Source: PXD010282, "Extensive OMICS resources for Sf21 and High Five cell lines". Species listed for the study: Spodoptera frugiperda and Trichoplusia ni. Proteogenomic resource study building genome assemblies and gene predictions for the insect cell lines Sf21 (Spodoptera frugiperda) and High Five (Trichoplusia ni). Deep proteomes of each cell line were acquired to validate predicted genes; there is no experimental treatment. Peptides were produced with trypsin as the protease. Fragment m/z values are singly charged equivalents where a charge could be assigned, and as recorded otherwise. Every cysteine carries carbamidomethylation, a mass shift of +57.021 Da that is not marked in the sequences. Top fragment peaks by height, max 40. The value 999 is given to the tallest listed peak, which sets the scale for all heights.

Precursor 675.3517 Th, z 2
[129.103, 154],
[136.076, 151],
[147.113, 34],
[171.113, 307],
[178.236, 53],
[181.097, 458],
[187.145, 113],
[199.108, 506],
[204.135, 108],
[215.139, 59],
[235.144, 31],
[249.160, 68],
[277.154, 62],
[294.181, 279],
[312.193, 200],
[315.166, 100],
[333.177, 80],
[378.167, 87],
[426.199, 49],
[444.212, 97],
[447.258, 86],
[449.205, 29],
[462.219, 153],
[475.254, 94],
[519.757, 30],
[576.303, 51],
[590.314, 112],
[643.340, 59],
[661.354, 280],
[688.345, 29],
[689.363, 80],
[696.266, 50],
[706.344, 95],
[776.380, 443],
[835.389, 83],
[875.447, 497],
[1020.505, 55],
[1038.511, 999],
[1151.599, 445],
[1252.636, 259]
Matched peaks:
- 1038.51: y9
- 199.11: b2
- 875.45: y8
- 181.10: b2-H2O
- 1151.60: y10
- 776.38: y7
- 171.11: a2
- 661.35: y6
- 294.18: b3-H2O
- 1252.64: y11
- 312.19: b3
- 129.10: y1-H2O
- 462.22: y4
- 136.08: Imm-Y
- 187.15: internal TI-CO
- 590.31: y5
- 204.14: y2
- 315.17: y3-H2O
- 444.21: y4-H2O
- 475.25: b4
- 378.17: internal YVD
- 447.26: a4
- 333.18: y3
- 249.16: internal IY-CO
- 277.15: internal IY
- 215.14: internal TI
- 643.34: y6-H2O
- 1020.51: y9-H2O
- 576.30: y10++
- 147.11: y1
- 519.76: y9++
- 449.21: internal YVDA
Possible sequences:
* PTIYVDAKEEGK (99%)
Error: +1.0 ppm | Bond coverage: 11 of 11 | Protein: Asparagine--tRNA ligase, cytoplasmic (LOC113503013, A0A7E5WIQ6) | Residues: 48-59 | Organism: Trichoplusia ni | Observed mass: 1348.689 Da | Cleavage: one end was not made by the enzyme